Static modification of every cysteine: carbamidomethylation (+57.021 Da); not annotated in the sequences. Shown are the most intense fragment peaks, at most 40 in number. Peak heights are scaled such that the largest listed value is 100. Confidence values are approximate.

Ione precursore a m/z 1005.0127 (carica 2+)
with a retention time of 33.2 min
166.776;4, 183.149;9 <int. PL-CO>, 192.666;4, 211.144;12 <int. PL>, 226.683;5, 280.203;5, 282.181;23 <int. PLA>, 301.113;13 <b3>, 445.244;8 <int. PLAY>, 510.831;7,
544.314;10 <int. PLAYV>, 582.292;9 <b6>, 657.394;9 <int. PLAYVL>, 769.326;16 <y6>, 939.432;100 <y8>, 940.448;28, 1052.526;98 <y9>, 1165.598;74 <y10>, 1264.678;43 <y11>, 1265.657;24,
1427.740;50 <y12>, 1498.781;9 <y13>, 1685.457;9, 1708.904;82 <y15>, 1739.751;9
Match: NGEPLAYVLLGIMYENGR
Posterior probability: 0.90
Modifications: none
Elemental formula: C90H141N23O27S
Calculated mass: 2008.0088 Da
Mass error: +1.0 ppm
Intensity explained: 86%
Cleavages seen: 8 of 17
Residues the ladder does not order: N1-E3, P4-L5, G11-I12, M13-R18

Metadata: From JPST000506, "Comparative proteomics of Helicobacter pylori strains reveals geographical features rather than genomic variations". Experimental condition: organism: Helicobacter pylori. The proteins had been digested by trypsin.